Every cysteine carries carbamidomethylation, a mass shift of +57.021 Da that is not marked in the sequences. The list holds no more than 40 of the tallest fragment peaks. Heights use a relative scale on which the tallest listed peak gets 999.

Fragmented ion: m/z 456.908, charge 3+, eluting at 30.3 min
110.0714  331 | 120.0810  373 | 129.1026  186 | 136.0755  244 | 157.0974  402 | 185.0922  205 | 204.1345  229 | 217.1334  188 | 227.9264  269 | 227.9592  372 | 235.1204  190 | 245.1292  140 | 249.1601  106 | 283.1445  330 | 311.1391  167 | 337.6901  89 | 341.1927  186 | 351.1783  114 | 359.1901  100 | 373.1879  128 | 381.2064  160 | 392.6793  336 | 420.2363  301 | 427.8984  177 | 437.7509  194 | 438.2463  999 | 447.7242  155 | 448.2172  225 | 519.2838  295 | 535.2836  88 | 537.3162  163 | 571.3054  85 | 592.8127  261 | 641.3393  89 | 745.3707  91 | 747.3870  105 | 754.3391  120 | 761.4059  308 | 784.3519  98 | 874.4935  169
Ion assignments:
ion	m/z
y2	204.1345
y3	341.1927
y4	438.2463
y5	537.3162
y6++	337.6901
y7	761.4059
y7++	381.2064
y8	874.4935
y8++	437.7509
y9++	519.2838
y10++	592.8127
y11++	641.3393
y11+++	427.8984
b2	185.0922
y1-H2O	129.1026
y4-H2O	420.2363
a2	157.0974
int(PF-CO)	217.1334
int(PH)	235.1204
int(PF)	245.1292
int(FY-CO)	283.1445
int(FY)	311.1391
int(PFYLSH)	745.3707
imm H	110.0714
imm F	120.0810
imm Y	136.0755
Call: SPFYLSHVPHGK
Conf.: 99%
Close rivals: none close
Explained intensity: 74%
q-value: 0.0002
Species: Heterocephalus glaber
Neutral mass: 1367.702 Da
Residues whose order the peaks leave open: G11-K12

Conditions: Species in the dataset: Mus musculus and Heterocephalus glaber. The sample: extract: in-gel tryptic digest. Enzyme: trypsin. The instrument was Orbitrap Exploris 480, and the fragmentation method was HCD.